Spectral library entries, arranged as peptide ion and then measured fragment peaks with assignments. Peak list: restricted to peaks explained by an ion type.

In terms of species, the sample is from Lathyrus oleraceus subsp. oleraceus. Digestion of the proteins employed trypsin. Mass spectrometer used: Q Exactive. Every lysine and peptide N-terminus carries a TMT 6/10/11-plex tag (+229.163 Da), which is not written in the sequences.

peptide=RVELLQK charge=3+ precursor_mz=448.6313
230.170	100	cleaved tag
376.275	71	y1
386.275	32	b1
457.344	11	a2
468.313	25	b2-NH3
486.325	7	y2-H2O
487.308	37	y2-NH3
504.334	55	y2
586.387	52	a3
597.356	85	b3-NH3
614.381	99	b3
617.417	17	y3
699.471	37	a4
710.440	36	b4-NH3
727.464	35	b4
730.503	8	y4
812.556	45	a5
823.522	8	b5-NH3
840.554	14	b5
940.610	15	y6-H2O
968.611	13	b6
1343.877	78	precursor
How sure: 99%

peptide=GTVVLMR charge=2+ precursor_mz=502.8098
112.087	9	Imm-R-NH3
158.093	18	y1-NH3
175.119	77	y1
230.170	29	cleaved tag
287.192	8	b1
289.132	22	y2-NH3
306.159	6	y2
360.244	9	a2
388.239	41	b2
402.217	10	y3-NH3
459.313	18	a3
487.308	100	b3
518.314	5	y4
558.381	13	a4
586.376	97	b4
699.460	24	b5
718.422	6	y6
1004.614	81	precursor
How sure: 99%

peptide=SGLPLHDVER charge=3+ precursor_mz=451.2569
110.072	24	Imm-H
158.092	3	y1-NH3
175.119	11	y1
230.170	56	cleaved tag
317.202	5	b1
374.224	18	b2
403.231	9	y3
459.313	14	a3
487.308	100	b3
518.257	7	y4
655.314	3	y5
How sure: 99%

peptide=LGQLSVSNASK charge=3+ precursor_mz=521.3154
230.170	100	cleaved tag
315.259	6	a1
343.254	17	b1
376.275	68	y1
400.276	23	b2
463.307	64	y2
500.339	19	a3
509.293	6	y8-NH3^2+
528.334	86	b3
534.345	25	y3
613.424	10	a4
641.418	38	b4
648.389	8	y4
700.458	7	a5
710.440	45	b5-H2O
718.393	7	y5-NH3
728.450	46	b5
735.420	11	y5
How sure: 99%